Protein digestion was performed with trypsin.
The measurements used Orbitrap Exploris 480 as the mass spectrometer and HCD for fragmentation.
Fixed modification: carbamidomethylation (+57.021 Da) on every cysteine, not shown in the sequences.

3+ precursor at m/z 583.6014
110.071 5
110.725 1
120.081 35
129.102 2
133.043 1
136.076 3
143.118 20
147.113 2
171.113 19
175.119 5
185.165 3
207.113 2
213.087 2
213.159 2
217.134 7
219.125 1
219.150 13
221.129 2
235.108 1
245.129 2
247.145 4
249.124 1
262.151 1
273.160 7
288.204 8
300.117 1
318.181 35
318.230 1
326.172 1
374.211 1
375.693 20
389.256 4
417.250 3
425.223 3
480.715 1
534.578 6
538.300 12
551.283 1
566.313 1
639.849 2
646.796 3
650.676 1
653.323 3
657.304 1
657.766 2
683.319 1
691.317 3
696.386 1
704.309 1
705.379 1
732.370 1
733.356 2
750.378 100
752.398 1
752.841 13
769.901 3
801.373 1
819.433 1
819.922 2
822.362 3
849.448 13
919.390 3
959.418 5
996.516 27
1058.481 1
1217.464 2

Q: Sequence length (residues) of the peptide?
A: Number of residues: 14.

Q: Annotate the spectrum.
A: 175.119 is y1, 288.204 is y2, 822.362 is y6, 959.418 is y7, 646.796 is y10++, 704.309 is y11++, 752.841 is y12++, 801.373 is y13++, 534.578 is y13+++, 245.129 is b2, 691.317 is b6, 1058.481 is b9, 217.134 is a2, 300.117 is int PDS, 683.319 is int PDSFVH, 110.071 is immonium H, 120.081 is immonium F, 133.043 is immonium C(cam)

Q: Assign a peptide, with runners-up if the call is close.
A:
1) FPPDSFVHMCQDLR: 99%
Probable second peptide in the scan: AVFVPDIYSR [z=2] - 171.113 is b2, 262.151 is y2, 318.181 is b3, 417.250 is b4, 538.300 is y4, 653.323 is y5, 750.378 is y6, 849.448 is y7, 996.516 is y8